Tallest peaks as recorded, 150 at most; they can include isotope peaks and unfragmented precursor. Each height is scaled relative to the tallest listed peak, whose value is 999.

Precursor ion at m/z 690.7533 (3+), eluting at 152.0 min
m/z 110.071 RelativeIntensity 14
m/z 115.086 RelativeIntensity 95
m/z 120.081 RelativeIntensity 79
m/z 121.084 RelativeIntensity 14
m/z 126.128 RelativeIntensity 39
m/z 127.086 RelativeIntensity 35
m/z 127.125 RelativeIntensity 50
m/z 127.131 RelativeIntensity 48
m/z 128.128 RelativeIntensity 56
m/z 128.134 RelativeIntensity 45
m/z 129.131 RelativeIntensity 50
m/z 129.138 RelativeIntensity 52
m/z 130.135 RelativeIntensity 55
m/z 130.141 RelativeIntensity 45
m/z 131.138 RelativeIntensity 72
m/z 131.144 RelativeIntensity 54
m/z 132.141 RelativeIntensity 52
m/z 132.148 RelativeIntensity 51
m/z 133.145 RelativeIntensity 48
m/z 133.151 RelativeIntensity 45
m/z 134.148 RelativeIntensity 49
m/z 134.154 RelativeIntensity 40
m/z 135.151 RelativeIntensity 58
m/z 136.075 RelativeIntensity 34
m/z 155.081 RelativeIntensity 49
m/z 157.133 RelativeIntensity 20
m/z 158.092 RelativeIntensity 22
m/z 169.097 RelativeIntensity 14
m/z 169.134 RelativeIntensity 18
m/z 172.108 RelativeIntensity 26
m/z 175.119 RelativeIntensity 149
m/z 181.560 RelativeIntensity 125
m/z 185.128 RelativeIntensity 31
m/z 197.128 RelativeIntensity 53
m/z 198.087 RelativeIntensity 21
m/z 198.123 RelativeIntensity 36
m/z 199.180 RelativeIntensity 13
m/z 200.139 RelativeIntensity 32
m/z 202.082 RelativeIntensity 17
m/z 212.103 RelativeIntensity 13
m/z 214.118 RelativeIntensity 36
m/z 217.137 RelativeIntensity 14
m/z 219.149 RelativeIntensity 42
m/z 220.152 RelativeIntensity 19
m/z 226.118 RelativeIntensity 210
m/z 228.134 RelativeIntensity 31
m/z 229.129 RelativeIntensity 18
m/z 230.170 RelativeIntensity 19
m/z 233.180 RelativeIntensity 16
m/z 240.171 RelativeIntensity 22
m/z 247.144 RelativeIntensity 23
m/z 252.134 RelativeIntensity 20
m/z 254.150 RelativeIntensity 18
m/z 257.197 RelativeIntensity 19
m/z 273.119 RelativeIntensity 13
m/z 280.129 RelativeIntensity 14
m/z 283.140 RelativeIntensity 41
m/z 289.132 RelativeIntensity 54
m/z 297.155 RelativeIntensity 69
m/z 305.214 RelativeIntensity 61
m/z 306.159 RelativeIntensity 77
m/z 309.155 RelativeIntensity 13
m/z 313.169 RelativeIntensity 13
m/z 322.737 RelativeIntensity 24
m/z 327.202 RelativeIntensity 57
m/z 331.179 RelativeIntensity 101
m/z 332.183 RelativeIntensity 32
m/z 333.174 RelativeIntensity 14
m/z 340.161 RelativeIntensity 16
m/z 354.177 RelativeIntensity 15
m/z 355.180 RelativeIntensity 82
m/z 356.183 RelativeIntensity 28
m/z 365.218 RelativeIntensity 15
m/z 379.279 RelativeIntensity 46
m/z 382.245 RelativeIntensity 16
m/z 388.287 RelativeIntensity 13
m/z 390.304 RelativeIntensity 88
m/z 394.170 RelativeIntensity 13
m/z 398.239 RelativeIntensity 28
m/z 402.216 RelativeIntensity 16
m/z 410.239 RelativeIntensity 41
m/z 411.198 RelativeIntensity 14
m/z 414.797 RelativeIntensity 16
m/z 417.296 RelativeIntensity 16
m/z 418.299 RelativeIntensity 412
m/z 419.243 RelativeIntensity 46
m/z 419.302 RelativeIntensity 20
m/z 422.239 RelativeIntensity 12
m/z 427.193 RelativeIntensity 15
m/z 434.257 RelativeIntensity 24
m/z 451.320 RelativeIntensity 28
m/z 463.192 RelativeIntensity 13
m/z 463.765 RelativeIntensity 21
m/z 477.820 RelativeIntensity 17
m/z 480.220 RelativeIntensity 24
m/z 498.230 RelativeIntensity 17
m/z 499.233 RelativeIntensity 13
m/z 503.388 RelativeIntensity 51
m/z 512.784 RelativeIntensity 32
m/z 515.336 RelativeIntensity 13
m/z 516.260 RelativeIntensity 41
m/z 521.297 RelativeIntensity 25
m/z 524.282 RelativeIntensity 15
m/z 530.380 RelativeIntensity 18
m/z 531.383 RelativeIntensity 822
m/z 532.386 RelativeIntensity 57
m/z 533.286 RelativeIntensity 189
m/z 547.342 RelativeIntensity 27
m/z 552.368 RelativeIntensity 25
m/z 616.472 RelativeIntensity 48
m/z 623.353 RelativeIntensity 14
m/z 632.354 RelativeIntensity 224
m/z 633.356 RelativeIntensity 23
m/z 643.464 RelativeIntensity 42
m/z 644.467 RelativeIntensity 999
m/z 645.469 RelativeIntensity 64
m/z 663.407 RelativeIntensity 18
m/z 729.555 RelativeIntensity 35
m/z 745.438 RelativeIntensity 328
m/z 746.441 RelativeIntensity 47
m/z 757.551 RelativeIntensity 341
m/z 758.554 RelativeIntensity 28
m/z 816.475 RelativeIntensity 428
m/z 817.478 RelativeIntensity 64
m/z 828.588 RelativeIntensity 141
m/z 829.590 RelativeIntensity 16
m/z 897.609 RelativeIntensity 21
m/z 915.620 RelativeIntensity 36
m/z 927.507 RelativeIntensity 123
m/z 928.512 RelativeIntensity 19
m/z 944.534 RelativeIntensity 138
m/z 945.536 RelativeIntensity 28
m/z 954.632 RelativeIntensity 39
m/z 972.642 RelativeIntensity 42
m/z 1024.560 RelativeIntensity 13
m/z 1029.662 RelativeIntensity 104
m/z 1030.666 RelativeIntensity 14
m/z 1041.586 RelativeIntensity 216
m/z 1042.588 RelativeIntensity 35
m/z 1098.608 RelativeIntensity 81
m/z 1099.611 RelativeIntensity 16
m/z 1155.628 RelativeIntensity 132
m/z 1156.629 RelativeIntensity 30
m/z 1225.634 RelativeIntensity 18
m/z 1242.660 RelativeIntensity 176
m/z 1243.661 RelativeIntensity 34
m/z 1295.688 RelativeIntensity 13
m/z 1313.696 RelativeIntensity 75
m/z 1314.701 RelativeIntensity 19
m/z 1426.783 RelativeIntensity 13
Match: [+304.2071]-LIILASGGPQALVNIMR (0.99)
Modified residues: a TMTpro tag on the N-terminus
Chemical formula: C87[13C]7H165N23[15N]2O24S
Share of listed intensity explained: 84%
Bond coverage: 16 of 16
Precursor neutral mass: 2069.238 Da
Residues the ladder does not order: none
Fragment ions: 126.128 = reporter, 127.086 = int. GP-CO, 127.125 = reporter, 127.131 = reporter, 128.128 = reporter, 128.134 = reporter, 129.131 = reporter, 129.138 = reporter, 130.135 = reporter, 130.141 = reporter, 131.138 = reporter, 131.144 = reporter, 132.141 = reporter, 132.148 = reporter, 133.145 = reporter, 133.151 = reporter, 134.148 = reporter, 134.154 = reporter, 135.151 = reporter, 155.081 = int. GP, 157.133 = int. LA-CO, 158.092 = y1-NH3, 175.119 = y1, 185.128 = int. LA, 198.123 = int. PQ-CO, 200.139 = int. NI-CO, 202.082 = int. SGG, 212.103 = int. GGP, 214.118 = int. VN, 226.118 = int. PQ, 228.134 = int. NI, 273.119 = int. ASGG, 283.140 = int. GPQ, 289.132 = y2-NH3, 297.155 = int. PQA, 305.214 = tag ion, 306.159 = y2, 327.202 = int. LVN, 340.161 = int. GGPQ, 354.177 = int. GPQA, 390.304 = a1, 398.239 = int. ALVN, 402.216 = y3-NH3, 410.239 = int. PQAL, 418.299 = b1, 419.243 = y3, 419.302 = b1 iso1, 503.388 = a2, 512.784 = y9-NH3²⁺, 516.260 = y4-NH3, 521.297 = y9²⁺, 531.383 = b2, 532.386 = b2 iso1, 533.286 = y4, 616.472 = a3, 623.353 = int. PQALVN, 632.354 = y5, 633.356 = y5 iso1, 644.467 = b3, 645.469 = b3 iso1, 729.555 = a4, 745.438 = y6, 746.441 = y6 iso1, 757.551 = b4, 758.554 = b4 iso1, 816.475 = y7, 817.478 = y7 iso1, 828.588 = b5, 829.590 = b5 iso1, 897.609 = b6-H2O, 915.620 = b6, 927.507 = y8-NH3, 928.512 = y8-NH3 iso1, 944.534 = y8, 945.536 = y8 iso1, 954.632 = b7-H2O, 972.642 = b7, 1024.560 = y9-NH3, 1029.662 = b8, 1030.666 = b8 iso1, 1041.586 = y9, 1042.588 = y9 iso1, 1098.608 = y10, 1099.611 = y10 iso1, 1155.628 = y11, 1156.629 = y11 iso1, 1225.634 = y12-NH3, 1242.660 = y12, 1243.661 = y12 iso1, 1295.688 = y13-H2O, 1313.696 = y13, 1314.701 = y13 iso1, 1426.783 = y14

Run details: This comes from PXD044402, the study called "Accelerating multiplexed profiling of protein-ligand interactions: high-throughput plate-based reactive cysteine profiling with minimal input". Source organism: Homo sapiens. HEK293T lysate (10–20 µg) treated with compounds (50 µM, 1 h), DBIA probe labelling, SP3 one-pot digestion (Lys-C/trypsin), TMT 18-plex labelling, streptavidin enrichment of probe-labelled cysteine peptides, fractionation, Orbitrap Eclipse LC-MS/MS. Sample details: strain: HEK293T; material: cell lysate; extract: DBIA-labelled cysteine peptides, streptavidin enrichment. The proteins underwent trypsin digestion. Acquisition: HCD on Orbitrap Eclipse.